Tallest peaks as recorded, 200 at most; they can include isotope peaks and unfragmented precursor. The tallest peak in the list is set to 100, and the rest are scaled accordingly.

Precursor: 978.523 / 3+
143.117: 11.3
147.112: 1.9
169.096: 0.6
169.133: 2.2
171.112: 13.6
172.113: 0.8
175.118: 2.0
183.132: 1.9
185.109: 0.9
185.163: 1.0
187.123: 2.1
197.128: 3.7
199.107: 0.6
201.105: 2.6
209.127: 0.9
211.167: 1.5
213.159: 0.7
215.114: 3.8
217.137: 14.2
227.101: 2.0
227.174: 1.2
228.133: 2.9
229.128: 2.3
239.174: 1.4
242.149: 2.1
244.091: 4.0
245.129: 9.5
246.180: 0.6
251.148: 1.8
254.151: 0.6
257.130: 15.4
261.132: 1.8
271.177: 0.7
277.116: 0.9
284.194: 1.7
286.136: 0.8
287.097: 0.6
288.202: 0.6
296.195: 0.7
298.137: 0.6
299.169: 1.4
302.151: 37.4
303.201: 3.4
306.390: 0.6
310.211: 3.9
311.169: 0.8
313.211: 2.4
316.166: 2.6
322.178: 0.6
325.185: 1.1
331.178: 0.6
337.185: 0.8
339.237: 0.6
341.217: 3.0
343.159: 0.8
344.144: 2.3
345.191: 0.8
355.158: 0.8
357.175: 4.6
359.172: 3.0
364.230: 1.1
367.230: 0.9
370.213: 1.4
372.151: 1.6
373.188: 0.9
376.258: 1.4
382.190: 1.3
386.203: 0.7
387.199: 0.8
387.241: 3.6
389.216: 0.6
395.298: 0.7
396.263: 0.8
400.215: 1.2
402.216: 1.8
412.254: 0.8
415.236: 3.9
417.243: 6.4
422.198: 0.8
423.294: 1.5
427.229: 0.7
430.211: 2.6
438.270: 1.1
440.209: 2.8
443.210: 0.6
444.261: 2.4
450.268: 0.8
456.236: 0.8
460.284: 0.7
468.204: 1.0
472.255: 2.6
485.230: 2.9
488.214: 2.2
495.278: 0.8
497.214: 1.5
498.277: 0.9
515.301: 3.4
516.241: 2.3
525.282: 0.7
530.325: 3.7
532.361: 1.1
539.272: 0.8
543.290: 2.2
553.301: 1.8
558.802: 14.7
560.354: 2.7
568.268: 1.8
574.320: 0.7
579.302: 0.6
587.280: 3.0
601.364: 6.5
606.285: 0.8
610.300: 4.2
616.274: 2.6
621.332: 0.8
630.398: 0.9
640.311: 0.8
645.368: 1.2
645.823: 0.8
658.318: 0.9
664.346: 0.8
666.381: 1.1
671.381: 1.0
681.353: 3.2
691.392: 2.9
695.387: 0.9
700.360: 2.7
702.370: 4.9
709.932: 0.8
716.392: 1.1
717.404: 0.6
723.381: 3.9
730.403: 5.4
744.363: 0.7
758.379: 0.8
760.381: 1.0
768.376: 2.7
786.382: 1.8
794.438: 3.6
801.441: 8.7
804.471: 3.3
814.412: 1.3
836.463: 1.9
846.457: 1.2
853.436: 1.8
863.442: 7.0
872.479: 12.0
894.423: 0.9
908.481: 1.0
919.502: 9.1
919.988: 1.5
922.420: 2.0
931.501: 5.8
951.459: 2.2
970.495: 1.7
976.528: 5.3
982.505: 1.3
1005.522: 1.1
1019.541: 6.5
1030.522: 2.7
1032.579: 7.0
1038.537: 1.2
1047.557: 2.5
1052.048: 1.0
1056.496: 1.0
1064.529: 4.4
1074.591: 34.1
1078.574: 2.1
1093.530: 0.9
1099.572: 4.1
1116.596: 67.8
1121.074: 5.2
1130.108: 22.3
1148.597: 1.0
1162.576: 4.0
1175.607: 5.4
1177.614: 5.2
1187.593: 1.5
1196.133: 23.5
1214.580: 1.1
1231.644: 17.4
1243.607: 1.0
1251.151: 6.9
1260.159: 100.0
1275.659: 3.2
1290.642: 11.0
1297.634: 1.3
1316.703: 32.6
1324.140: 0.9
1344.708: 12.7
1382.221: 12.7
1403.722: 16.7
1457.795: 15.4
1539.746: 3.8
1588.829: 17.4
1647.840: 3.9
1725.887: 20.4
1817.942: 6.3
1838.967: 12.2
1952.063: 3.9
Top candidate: GIMLGADQPVILHMLDIPFAAEALNGVK, probability 99%
Elemental formula: C133H217N33O37S2
Monoisotopic mass: 2932.5555 Da
Matched intensity: 72%
Backbone bonds with an ion: 24 of 27
Assigned peaks: 1260.159 (y24++) | 1116.596 (y11) | 302.151 (b3) | 1074.591 (y20++) | 1316.703 (y25++) | 1196.133 (y22++) | 1130.108 (y21-NH3++) | 1725.887 (y16) | 1231.644 (y23++) | 1588.829 (y15) | 1457.795 (y14) | 558.802 (y11++) | 217.137 (IM-CO internal) | 171.112 (b2) | 1382.221 (y26++) | 1344.708 (y13) | 1838.967 (y17) | 872.479 (y9) | 143.117 (a2) | 245.129 (IM internal) | 801.441 (y8) | 863.442 (y16++) | 1251.151 (y24-H2O++) | 1019.541 (y10) | 601.364 (y6) | 417.243 (y4) | 1817.942 (b17) | 730.403 (y7) | 976.528 (y18++) | 357.175 (LGAD internal) | 1099.572 (y11-NH3) | 244.091 (DQ internal) | 415.236 (b4) | 1952.063 (y18) | 310.211 (PVI internal) | 530.325 (y5) | 197.128 (PV internal) | 387.241 (a4) | 303.201 (y3) | 515.301 (a6) | 587.280 (PFAAEA internal) | 228.133 (LN internal) | 691.392 (PVILHM internal) | 440.209 (DQPV internal) | 560.354 (PVILH internal) | 472.255 (b5) | 316.166 (PFA internal) | 444.261 (a5) | 516.241 (PFAAE internal) | 169.133 (PV-CO internal) | 543.290 (b6) | 242.149 (LGA internal) | 147.112 (y1) | 251.148 (LH internal) | 786.382 (b8) | 372.151 (GADQ internal) | 497.214 (HMLD internal) | 423.294 (PVIL internal) | 919.988 (y17++) | 299.169 (ALN internal) | 982.505 (b10) | 382.190 (LHM internal) | 400.215 (y4-NH3) | 227.174 (IL internal) | 438.270 (QPVI internal) | 325.185 (QPV internal) | 364.230 (ILH internal) | 185.163 (VI-CO internal) | 658.318 (b7) | 209.127 (y4++) | 373.188 (MLGA internal) | 640.311 (b7-H2O) | 172.113 (b2 M+1) | 387.199 (PFAA internal) | 758.379 (a8) | 343.159 (AAEA internal) | 213.159 (VI internal) | 525.282 (b6-H2O) | 246.180 (y2)

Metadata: Origin (species): Arabidopsis thaliana. The study asks how the disordered TPLATE complex subunits AtEH1 and AtEH2 drive biomolecular condensation during clathrin-mediated endocytosis in plants. Proximity labelling with AtEH1 fused to TurboID in Arabidopsis cell suspension cultures identified proximal proteins, compared against a large set of TurboID experiments with unrelated baits. Experimental condition: strain: PSB-D; material: cell suspension culture. enzyme=trypsin. The instrument was Q Exactive.